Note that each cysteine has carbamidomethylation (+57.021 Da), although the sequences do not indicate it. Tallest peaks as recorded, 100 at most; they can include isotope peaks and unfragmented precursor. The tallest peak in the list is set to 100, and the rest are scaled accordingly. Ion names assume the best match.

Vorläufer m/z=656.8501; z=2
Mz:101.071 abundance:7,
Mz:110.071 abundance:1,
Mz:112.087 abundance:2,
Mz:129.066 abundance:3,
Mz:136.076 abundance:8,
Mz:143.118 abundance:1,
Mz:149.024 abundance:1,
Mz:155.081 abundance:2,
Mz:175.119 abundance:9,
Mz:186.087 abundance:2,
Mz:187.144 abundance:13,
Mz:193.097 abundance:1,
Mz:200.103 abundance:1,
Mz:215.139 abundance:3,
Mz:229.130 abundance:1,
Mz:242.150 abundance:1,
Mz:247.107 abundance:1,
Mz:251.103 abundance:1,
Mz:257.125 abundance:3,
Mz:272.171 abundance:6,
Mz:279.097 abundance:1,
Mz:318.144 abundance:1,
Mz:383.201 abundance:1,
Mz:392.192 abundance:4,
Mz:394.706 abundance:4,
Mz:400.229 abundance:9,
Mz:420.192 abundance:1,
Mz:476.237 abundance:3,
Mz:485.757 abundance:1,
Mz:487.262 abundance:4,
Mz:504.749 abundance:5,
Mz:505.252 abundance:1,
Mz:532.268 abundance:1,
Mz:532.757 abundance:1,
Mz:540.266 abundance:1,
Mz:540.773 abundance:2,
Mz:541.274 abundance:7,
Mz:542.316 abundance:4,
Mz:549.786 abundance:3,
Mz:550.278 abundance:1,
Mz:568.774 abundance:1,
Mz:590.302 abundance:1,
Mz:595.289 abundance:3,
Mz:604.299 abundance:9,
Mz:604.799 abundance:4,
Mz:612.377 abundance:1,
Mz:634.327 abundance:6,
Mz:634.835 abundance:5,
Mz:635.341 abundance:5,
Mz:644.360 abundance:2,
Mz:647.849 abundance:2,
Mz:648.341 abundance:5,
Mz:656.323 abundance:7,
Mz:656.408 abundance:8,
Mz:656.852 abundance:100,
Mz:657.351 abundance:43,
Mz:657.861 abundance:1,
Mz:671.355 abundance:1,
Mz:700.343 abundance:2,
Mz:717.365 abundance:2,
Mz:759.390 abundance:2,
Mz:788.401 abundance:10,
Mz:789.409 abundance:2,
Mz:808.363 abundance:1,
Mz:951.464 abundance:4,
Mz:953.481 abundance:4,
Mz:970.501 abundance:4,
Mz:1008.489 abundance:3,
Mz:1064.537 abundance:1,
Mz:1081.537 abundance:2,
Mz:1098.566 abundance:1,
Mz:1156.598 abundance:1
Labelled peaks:
175.119	y(1) +R
272.171	y(2) +P
542.316	y(4) +NR
671.355	y(5) +E
970.501	y(8) +GLE
485.757	y(8)^2
1098.566	y(9) +Q
549.786	y(9)^2
215.139	b(2) +TL
392.192	y(6)-NH3^2
953.481	y(8)-NH3
1081.537	y(9)-NH3
541.274	y(9)-NH3^2
187.144	a(2)
647.849	parent-H2O^2
648.341	parent-NH3^2
656.852	parent^2
101.071	Imm-Q
112.087	Imm-R-NH3
657.351	parent^2 iso1
Peptide: TLQGLEENRPR
Conf.: 99%
PTMs: none; Mass error: -2.9 ppm; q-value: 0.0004; Source protein: Peptidase, M13 (Neprilysin) family (MXAN_3160, Q1D7L0); Protein positions: 361-371; Organism: Myxococcus xanthus; Order not fixed by the main ion series: T1-L2, G4-E6, N8-R9

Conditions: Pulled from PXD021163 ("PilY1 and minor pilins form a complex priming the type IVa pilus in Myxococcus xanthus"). The sample material stems from Myxococcus xanthus DK 1622. The sample: strain: DK1622 derivative. The digest was prepared with trypsin. What were the spectra measured on? Q Exactive.